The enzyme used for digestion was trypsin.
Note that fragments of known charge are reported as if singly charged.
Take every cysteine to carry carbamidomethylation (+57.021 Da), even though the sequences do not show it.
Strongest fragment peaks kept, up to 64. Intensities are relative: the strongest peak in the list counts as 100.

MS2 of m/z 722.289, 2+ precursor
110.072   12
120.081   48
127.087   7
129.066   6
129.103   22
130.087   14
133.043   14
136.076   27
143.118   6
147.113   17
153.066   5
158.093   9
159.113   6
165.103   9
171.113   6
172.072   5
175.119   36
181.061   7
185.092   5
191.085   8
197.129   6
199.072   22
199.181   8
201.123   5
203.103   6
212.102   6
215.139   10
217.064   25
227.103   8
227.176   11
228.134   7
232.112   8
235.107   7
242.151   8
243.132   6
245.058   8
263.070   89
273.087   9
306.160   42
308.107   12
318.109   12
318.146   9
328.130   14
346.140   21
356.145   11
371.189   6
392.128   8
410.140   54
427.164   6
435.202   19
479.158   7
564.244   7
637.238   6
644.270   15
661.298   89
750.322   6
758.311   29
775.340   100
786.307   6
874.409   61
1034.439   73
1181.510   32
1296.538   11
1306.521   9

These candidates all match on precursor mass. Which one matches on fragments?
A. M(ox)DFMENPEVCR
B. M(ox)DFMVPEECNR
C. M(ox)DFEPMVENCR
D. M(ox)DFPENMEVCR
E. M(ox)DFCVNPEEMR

E. Count the b and y ions that match: 6 for A, 6 for B, 6 for C, 6 for D and 12 for E.

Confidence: very high, 99%
Marked peaks:
* 120.081 = imm(F)
* 133.043 = imm(C(cam))
* 158.093 = y_1-NH3
* 175.119 = y_1
* 199.072 = b_2-CH4SO
* 212.102 = int NP
* 227.103 = int PE
* 245.058 = b_2-H2O
* 263.070 = b_2
* 306.160 = y_2
* 308.107 = int FC
* 346.140 = b_3-CH4SO
* 356.145 = int PEE
* 392.128 = b_3-H2O
* 410.140 = b_3
* 435.202 = y_3
* 564.244 = y_4
* 644.270 = y_5-NH3
* 661.298 = y_5
* 758.311 = y_6-NH3
* 775.340 = y_6
* 874.409 = y_7
* 1034.439 = y_8
* 1181.510 = y_9
* 1296.538 = y_10